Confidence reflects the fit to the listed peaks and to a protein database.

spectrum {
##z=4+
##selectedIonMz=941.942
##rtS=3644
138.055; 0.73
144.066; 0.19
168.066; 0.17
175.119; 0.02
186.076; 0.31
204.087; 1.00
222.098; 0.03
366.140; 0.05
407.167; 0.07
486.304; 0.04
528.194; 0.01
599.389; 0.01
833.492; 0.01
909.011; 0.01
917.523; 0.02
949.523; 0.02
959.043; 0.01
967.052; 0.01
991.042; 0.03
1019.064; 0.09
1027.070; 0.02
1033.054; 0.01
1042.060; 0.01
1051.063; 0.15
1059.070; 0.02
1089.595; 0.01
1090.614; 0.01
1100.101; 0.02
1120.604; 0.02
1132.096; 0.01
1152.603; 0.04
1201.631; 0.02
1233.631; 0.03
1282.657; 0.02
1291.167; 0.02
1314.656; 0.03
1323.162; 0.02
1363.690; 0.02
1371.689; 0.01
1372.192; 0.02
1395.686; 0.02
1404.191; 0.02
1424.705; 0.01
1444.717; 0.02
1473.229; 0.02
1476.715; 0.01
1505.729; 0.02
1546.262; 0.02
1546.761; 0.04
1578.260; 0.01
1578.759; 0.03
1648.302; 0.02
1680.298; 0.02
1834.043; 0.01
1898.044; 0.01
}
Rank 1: [+304.2071]-M[+15.9949]IEN[+1866.6875]GSLSFLPTLR
Probability: 90%
Other contenders: nothing close
Modified residues: a TMTpro tag on the N-terminus, oxidation on M1 and an N-glycan of composition HexNAc6Hex4 on N4
Elemental formula: C150[13C]7H259N25[15N]2O75S
Theoretical neutral mass: 3763.7179 Da
Intensity explained: 79%
Bond coverage: 5 of 13
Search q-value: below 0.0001
From protein: Biglycan (BGN, P21810)
Position in protein: 267-280
Ions assigned: y1 = 175.119 | y4 = 486.304 | y5 = 599.389 | y7 = 833.492 | b8 = 1152.603 | HexNAc fragment = 138.055 | HexNAc fragment = 144.066 | HexNAc-2H2O = 168.066 | HexNAc-H2O = 186.076 | HexNAc = 204.087 | HexHexNAc = 366.140 | Hex2HexNAc = 528.194 | Y0²⁺ = 949.523 | Y1²⁺ = 1051.063 | Y3²⁺ = 1233.631 | Y4²⁺ = 1314.656 | Y5²⁺ = 1395.686 | Y0 = 1898.044

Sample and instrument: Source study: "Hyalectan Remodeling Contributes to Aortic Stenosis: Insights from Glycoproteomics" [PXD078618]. Taxon: Homo sapiens. Guanidine HCl extracts of valve leaflets; reduction, alkylation, trypsin/LysC digestion, C18 cleanup, TMTpro 16plex labelling, HILIC-Z glycopeptide enrichment into 16 fractions; nanoLC C18 on Orbitrap Ascend with HCD-alt-EThcD. Sample conditions: material: aortic valve leaflet; extract: guanidine HCl extract, glycopeptide enriched (HILIC-Z); multiplexed groups: control valve, noncalcified and calcified regions of diseased valve, pooled reference. Protease used: trypsin. Spectra were recorded on Orbitrap Ascend using HCD fragmentation.